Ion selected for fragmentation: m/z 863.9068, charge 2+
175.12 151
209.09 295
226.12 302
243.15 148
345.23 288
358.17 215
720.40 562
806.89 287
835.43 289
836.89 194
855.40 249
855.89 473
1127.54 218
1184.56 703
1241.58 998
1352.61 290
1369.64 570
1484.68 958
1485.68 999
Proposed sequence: NKDQGGYEDFVEGLR [99%]
Calculated monoisotopic mass: 1725.7958 Da
Mass error: +1.9 ppm
Backbone bonds with an ion: 10 of 14
Organism: Mus musculus
Measured neutral mass: 1725.799 Da
Order not fixed by the main ion series: Y7-E8, F10-E12, G13-L14
Interpreted peaks:
m/z 1241.58: y11
m/z 1184.56: y10
m/z 1369.64: y12
m/z 720.40: y6
m/z 855.89: prec-NH3^2+ 13C
m/z 226.12: b2-NH3
m/z 1352.61: y12-NH3
m/z 835.43: y7
m/z 345.23: y3
m/z 806.89: y14^2+
m/z 855.40: prec-NH3^2+
m/z 1127.54: y9
m/z 358.17: b3
m/z 175.12: y1
m/z 243.15: b2

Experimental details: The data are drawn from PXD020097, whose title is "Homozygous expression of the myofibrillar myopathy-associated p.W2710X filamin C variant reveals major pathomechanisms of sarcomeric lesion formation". Species of origin: Mus musculus. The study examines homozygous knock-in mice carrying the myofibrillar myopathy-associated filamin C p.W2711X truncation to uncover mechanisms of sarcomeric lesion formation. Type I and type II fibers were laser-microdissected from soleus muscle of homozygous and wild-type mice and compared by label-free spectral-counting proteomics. The proteins had been digested by trypsin. The data come from Q Exactive.